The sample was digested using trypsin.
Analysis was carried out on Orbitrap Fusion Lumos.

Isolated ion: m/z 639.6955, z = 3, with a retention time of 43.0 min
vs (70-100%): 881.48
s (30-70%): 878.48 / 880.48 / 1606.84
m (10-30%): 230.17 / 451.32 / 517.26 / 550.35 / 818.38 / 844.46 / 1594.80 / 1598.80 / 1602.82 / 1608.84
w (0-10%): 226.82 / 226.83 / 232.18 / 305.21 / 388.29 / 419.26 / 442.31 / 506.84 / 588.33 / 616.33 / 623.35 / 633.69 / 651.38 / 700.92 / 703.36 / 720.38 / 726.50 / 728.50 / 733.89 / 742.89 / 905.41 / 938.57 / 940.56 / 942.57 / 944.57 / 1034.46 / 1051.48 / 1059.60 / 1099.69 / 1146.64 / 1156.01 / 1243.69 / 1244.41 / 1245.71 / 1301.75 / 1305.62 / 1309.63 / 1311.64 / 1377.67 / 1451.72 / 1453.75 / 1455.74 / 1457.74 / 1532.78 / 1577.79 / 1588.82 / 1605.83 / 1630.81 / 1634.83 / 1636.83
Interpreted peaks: 451.32: y1 +K(tmtpro); 442.31: y2^2+ +K(tmtpro); 506.84: y3^2+ +E; 1099.69: y4 +S; 550.35: y4^2+; 1301.75: y6 +SD; 651.38: y6^2+; 700.92: y7^2+ +V; 517.26: b2 +(tmtpro)-N(-nh3)D; 616.33: b3 +V; 703.36: b4 +S; 818.38: b5 +D; 905.41: b6 +S; 1034.46: b7 +E; 733.89: b8^2+ +K(tmtpro); 588.33: a3; 633.69: precursor-H2O^3+; 305.21: intact tag
Interpretation: (tmtpro)-N(-nh3)DVSDSEK(tmtpro)K(tmtpro)
Certainty: tentative
Other candidates: nothing close
Observed mass: 1916.065 Da